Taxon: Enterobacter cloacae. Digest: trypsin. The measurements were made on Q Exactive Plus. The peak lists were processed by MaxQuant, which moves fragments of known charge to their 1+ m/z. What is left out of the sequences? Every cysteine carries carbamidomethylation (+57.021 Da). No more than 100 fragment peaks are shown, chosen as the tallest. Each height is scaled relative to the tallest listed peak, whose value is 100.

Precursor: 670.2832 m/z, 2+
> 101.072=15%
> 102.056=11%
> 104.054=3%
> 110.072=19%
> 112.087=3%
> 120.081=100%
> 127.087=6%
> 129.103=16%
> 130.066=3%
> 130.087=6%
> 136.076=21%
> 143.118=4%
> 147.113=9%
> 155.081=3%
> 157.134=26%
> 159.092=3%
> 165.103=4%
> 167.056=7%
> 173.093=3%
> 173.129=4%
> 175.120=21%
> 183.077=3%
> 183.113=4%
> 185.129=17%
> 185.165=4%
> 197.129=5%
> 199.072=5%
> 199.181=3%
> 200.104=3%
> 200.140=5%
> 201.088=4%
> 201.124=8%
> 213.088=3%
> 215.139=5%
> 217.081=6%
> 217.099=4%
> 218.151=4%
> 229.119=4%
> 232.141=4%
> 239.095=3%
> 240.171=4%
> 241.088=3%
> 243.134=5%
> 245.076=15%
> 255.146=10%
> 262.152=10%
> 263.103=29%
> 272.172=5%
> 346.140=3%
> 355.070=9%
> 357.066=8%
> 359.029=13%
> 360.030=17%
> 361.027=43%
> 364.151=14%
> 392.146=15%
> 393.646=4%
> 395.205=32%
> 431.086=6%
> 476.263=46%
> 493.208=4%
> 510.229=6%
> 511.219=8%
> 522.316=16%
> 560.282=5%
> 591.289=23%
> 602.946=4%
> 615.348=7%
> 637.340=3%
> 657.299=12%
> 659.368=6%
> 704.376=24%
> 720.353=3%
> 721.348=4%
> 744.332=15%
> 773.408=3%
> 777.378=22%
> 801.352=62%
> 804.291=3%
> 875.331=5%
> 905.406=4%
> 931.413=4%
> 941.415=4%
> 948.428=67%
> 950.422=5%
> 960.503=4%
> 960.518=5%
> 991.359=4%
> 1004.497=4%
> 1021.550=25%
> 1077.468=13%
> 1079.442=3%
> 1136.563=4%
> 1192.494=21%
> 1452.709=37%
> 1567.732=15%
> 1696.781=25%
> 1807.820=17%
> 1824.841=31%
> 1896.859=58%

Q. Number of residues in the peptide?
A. Length: 11 residues.

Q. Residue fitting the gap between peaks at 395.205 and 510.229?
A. The residue matching the gap of 115.024 is aspartate (D), residue mass 115.027.

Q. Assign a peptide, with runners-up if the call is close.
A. FDEFGSFDYGR [almost certain]

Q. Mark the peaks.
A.
120.081  F immonium
948.428  y8
801.352  y7
395.205  y3
263.103  b2
136.076  Y immonium
1192.494  y10
175.120  y1
392.146  b3
744.332  y6
364.151  a3
1077.468  y9
657.299  y5
102.056  E immonium
510.229  y4
232.141  y2
493.208  y4-NH3
112.087  R-NH3 immonium

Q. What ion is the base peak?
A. The peak at m/z 120.081 is F immonium: the immonium ion of phenylalanine.